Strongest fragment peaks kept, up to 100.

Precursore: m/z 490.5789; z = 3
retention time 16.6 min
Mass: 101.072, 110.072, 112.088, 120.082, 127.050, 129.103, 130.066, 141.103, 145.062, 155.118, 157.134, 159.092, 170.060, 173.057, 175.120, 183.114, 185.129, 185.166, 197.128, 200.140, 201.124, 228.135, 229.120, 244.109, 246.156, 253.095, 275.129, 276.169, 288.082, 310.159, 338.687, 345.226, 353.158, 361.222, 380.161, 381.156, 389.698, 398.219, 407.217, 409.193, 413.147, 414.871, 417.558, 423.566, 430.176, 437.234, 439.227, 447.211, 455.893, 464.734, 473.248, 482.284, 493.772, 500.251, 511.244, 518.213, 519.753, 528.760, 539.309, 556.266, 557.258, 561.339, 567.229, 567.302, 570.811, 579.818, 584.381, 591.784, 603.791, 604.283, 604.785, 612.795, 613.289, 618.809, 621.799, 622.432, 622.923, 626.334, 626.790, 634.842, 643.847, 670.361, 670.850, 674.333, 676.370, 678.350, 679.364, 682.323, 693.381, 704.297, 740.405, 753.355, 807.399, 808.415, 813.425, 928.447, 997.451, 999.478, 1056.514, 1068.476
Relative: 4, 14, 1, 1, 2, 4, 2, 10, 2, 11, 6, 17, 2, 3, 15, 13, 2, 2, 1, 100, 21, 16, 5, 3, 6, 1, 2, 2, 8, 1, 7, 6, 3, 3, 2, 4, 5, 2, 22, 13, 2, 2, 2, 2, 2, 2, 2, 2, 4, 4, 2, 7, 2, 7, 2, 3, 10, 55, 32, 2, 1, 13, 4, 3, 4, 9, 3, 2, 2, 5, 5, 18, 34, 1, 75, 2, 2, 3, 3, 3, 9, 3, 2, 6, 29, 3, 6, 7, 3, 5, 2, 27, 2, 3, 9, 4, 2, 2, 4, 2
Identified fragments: {"y1 +R": 175.120, "y2 +A": 246.156, "y3 +V": 345.226, "y4 +H": 482.284, "y5 +G": 539.309, "y6 +H": 676.370, "y6 2+": 338.687, "y7 +H": 813.425, "y7 2+": 407.217, "y8 +D": 928.447, "y8 2+": 464.734, "y9 +A": 999.478, "y9 2+": 500.251, "y10 +G": 1056.514, "y10 2+": 528.760, "y11 2+ +W": 621.799, "y11 3+": 414.871, "y12 2+ +I": 678.350, "b2 +NI": 228.135, "b11 2+": 612.795, "y10-H2O 2+": 519.753, "y11-NH3 2+": 613.289, "b11-H2O 2+": 603.791, "b11-NH3 2+": 604.283, "a2": 200.140, "int(WG)": 244.109, "int(DH)": 253.095, "int(GADH)": 381.156, "int(WGAD)": 430.176, "imm H": 110.072, "imm R-NH3": 112.088, "imm W": 159.092, "b11-NH3 2+ isotope": 604.785}
Possible sequences:
- NIWGADHHGHVAR - 99%
Monoisotopic mass: 1468.7072 Da; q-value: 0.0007; Precursor neutral mass: 1468.715 Da; Specificity: one end was not made by the enzyme

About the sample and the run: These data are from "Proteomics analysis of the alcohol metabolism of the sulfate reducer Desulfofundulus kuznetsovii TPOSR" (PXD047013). The sample derives from Desulfofundulus sp. TPOSR. Recorded for this sample: strain: TPOSR (DSM 110707); genome: GCF_011393055.1; material: cells; treatment: lactate (20 mM) as electron donor; time: mid-exponential phase. Proteins were cut into peptides with trypsin. MS/MS on Orbitrap Exploris 480, fragmentation by HCD.